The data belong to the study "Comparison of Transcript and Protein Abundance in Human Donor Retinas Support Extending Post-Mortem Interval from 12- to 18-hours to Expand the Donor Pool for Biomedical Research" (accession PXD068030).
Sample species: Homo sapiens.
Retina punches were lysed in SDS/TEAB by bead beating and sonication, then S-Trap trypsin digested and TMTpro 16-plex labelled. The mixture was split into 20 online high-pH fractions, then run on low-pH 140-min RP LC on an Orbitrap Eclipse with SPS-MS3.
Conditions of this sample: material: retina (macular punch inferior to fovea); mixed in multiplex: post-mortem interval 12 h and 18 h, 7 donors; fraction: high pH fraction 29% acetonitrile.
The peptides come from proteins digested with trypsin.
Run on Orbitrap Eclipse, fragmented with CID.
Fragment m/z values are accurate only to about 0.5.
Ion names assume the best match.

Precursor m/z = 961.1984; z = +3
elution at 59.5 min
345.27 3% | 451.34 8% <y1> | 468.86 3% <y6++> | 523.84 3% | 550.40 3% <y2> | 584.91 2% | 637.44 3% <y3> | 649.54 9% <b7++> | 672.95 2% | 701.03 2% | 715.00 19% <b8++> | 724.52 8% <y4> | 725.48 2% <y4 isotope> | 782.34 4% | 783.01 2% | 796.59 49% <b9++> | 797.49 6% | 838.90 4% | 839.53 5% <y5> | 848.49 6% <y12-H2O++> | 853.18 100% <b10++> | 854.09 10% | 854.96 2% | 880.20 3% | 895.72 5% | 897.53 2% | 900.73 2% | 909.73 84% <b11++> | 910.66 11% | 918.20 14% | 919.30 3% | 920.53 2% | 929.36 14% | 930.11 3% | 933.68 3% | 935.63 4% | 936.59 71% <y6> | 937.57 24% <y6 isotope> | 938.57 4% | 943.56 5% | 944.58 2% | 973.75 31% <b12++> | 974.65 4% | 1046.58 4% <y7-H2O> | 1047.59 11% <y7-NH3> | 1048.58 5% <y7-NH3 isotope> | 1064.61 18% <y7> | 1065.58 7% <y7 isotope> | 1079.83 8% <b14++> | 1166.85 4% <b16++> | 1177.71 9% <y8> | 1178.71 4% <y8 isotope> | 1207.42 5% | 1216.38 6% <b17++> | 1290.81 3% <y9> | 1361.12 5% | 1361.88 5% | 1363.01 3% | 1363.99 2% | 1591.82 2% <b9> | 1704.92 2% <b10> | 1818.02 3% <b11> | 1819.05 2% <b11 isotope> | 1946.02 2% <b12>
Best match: (+304.21)-K(+304.21)GGETSEMYLIQPDSSVK(+304.21) (firm)
Mods: a TMTpro tag on the N-terminus, a TMTpro tag on K1 and a TMTpro tag on K18
Chemical formula: C108[13C]21H212N24[15N]6O40S
Calculated monoisotopic mass: 2880.5724 Da
Precursor error: +0.3 ppm
Explained intensity: 79%
Backbone bonds with an ion: 11 of 17
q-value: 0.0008
Protein match: Fibrinogen beta chain (FGB, P02675)
Precursor neutral mass: 2880.573 Da